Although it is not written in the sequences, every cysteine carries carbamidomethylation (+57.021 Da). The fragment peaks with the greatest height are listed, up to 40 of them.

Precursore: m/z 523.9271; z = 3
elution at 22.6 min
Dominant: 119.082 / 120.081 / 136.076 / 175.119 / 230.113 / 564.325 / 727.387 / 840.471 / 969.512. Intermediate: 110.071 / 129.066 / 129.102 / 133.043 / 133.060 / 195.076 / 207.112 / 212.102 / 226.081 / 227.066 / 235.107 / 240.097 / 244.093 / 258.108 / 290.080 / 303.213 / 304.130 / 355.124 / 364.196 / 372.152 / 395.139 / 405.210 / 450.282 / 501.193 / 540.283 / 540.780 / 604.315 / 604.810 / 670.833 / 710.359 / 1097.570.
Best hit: TQDQQEIYNFKR (confident)
Mods: none | Monoisotopic mass: 1568.7583 Da | Mass error: +0.7 ppm | From protein: Signal-regulatory protein beta-2 (SIRPB2, Q5JXA9) | Position in protein: 78-89 | Observed mass: 1568.759 Da
Peaks accounted for:
m/z 175.119: y1
m/z 303.213: y2
m/z 450.282: y3
m/z 564.325: y4
m/z 727.387: y5
m/z 364.196: y5^2
m/z 840.471: y6
m/z 969.512: y7
m/z 1097.570: y8
m/z 670.833: y10^2
m/z 230.113: b2
m/z 710.359: y5-17
m/z 540.283: y8-18^2
m/z 540.780: y8-17^2
m/z 604.315: y9-18^2
m/z 604.810: y9-17^2
m/z 212.102: b2-18
m/z 240.097: int QE-18
m/z 244.093: int QD
m/z 258.108: int QE
m/z 372.152: int QDQ
m/z 501.193: int DQQE
m/z 120.081: F immonium
m/z 136.076: Y immonium

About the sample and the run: Origin (species): Homo sapiens. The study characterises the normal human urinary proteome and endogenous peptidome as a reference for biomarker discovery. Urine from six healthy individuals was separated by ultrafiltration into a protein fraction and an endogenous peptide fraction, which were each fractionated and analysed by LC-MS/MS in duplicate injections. The sample: material: urine; clinical group: healthy; extract: protein fraction (ultrafiltration retentate, digested); fraction: fraction 6; method: LC-MS/MS, Q Exactive. Spectra were acquired by HCD fragmentation.